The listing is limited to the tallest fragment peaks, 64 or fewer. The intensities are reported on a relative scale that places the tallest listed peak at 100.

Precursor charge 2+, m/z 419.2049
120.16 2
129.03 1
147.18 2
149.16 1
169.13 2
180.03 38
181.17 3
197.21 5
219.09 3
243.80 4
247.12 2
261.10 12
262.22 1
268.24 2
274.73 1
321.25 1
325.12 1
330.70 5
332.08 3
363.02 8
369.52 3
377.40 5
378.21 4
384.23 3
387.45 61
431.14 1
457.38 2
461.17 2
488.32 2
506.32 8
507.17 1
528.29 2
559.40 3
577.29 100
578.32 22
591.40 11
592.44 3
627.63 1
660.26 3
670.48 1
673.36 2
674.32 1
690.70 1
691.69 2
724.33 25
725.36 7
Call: LM[Oxidation]AETEK
Estimated confidence: confident, 99%
Lower-ranked matches: none
Elemental formula: C34H60N8O14S
Calculated monoisotopic mass: 836.3950 Da
Backbone bonds with an ion: 5 of 6
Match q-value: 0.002
Protein match: DNA topoisomerase 4 subunit A (parC, Q45066)
Residues: 758-764
Neutral mass: 836.395 Da
Labelled peaks:
147.18,y1 +K
377.40,y3 +TE
506.32,y4 +E
577.29,y5 +A
724.33,y6 +M[Oxidation]
363.02,y6++
261.10,b2 +LM[Oxidation]
332.08,b3 +A
461.17,b4 +E
488.32,y4-H2O
559.40,y5-H2O
507.17,y4 iso1
578.32,y5 iso1
725.36,y6 iso1

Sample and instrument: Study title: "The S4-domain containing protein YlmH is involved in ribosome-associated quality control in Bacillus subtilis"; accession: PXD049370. Species of origin: Bacillus subtilis subsp. subtilis str. 168. Experimental condition: strain: 168; material: cells; medium: LB; extract: anti-FLAG affinity pull-down, in-gel tryptic digest. Proteins were subjected to digestion with trypsin. Tandem mass spectra were obtained on Q Exactive Plus. Expect fragment mass errors of up to 0.5 m/z.